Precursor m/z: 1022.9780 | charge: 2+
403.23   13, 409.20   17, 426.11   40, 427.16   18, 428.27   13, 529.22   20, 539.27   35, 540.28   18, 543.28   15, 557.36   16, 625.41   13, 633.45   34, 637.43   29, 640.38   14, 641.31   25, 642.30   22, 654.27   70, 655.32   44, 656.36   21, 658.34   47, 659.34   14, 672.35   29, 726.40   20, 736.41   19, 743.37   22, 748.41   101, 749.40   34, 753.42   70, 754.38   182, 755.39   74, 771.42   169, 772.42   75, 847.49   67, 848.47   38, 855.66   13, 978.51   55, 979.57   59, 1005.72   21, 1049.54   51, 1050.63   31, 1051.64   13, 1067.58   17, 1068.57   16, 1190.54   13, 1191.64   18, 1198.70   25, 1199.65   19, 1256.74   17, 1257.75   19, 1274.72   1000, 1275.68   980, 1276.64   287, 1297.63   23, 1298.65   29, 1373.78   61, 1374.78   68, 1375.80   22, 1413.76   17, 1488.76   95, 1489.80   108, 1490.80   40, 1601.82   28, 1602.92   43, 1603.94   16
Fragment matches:
y5 633.45
y6 +D 748.41
y7 +V 847.49
y11 1274.72
y12 +V 1373.78
y13 +D 1488.76
y14 +I 1601.82
b5 557.36
b6 +D 672.35
b7 +V 771.42
b10 +PQA 1067.58
b11 +M 1198.70
b12 +V 1297.63
b4-H2O 426.11
b5-H2O 539.27
b6-H2O 654.27
b7-H2O 753.42
b7-NH3 754.38
b9-NH3 979.57
a7 743.37
y6 13C 749.40
b7-NH3 13C 755.39
b7 13C 772.42
y7 13C 848.47
b11 13C 1199.65
y11 13C 1275.68
y13 13C 1489.80
Potential peptides:
* ENAEIDVPQAMVDTELDR [0.99]
Mods: none
Share of listed intensity explained: 75%
From protein: Trigger factor (tig, P80698)
Position in protein: 298-315
Order not shown by the fragments: E1-E4, P8-A10, T14-R18

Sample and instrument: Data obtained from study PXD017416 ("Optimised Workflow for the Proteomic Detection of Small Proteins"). Material from Bacillus subtilis subsp. subtilis str. 168 was analysed. Recorded for this sample: strain: 168 trp+; material: cells (intracellular proteins); extract: Arg-C digest; method: LTQ Orbitrap Elite, CID. The fragmentation method was CID. The fragment scans are low resolution (about ±0.5 m/z).